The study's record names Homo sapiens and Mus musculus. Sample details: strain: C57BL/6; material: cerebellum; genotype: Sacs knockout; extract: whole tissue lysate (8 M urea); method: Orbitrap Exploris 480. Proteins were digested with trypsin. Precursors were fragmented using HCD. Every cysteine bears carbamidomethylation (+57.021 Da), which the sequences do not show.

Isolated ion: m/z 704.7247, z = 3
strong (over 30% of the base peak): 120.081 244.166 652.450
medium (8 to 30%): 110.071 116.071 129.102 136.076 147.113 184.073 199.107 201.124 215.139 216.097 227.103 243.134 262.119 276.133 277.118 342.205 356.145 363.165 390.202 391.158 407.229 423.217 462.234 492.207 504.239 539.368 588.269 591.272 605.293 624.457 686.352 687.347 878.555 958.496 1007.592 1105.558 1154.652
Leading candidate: no peptide assigned
Neutral mass: 2111.152 Da